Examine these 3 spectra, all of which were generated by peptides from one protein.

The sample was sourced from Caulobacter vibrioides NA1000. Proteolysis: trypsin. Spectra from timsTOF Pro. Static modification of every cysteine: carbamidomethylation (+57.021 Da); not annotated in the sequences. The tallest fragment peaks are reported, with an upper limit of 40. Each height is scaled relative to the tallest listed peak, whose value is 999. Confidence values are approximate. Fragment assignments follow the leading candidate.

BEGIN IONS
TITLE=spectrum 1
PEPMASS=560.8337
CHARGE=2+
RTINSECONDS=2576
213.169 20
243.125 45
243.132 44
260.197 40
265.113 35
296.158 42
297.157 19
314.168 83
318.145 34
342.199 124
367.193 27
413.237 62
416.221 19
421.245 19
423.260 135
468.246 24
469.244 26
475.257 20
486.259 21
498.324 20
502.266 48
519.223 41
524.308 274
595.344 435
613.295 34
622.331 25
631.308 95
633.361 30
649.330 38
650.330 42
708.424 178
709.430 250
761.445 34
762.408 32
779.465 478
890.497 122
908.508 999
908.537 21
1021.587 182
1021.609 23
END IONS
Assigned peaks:
260.197,y2 +LK
423.260,y3 +Y
524.308,y4 +T
595.344,y5 +A
708.424,y6 +I
779.465,y7 +A
908.508,y8 +E
1021.587,y9 +L
342.199,b3 +VLE
413.237,b4 +A
761.445,y7-H2O
890.497,y8-H2O
243.132,int(LE)
296.158,int(LEA-H2O)
314.168,int(LEA)
Peptide call: VLEAIATYLK [near certain, 99%]

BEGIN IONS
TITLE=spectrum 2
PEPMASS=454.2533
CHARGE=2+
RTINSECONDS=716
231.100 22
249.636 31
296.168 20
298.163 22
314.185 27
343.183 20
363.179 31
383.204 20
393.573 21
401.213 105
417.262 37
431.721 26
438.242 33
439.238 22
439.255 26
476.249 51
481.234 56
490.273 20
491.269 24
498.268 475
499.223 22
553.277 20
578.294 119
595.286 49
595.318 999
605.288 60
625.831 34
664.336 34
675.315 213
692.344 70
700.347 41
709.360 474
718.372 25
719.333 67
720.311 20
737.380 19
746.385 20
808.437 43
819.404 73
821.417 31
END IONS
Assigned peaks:
401.213,y3 +PER
498.268,y4 +P
249.636,y4++
595.318,y5 +P
298.163,y5++
709.360,y6 +N
808.437,y7 +V
383.204,y3-H2O
481.234,y4-NH3
578.294,y5-NH3
Peptide call: VVNPPPER [near certain, 99%]

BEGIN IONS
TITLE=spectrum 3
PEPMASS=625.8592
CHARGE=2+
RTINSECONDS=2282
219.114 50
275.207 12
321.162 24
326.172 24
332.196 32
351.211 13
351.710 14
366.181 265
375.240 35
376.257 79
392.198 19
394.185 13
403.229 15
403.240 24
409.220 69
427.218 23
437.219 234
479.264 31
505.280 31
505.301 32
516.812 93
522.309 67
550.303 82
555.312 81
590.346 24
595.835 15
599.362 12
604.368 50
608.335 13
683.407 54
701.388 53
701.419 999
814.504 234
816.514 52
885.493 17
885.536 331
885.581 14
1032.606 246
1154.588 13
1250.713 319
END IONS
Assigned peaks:
275.207,y2 +KK
376.257,y3 +T
505.301,y4 +E
604.368,y5 +V
701.419,y6 +P
351.211,y6++
814.504,y7 +L
885.536,y8 +A
1032.606,y9 +F
516.812,y9++
590.346,y10++ +F
219.114,b2 +AF
366.181,b3 +F
437.219,b4 +A
550.303,b5 +L
683.407,y6-H2O
522.309,a5
1250.713,p
326.172,int(PVE)
332.196,int(FAL)
427.218,int(PVET)
479.264,int(FFAL)
555.312,int(PVETK)
Peptide call: AFFALPVETKK [near certain, 99%]

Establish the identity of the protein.
2-oxoglutarate-dependent ethylene/succinate-forming enzyme (CCNA_00200, A0A0H3C4P2).

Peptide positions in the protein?
AFFALPVETKK (56-66), VLEAIATYLK (144-153), VVNPPPER (249-256).

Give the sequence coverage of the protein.
Coverage: 29 of 311 residues, 9%.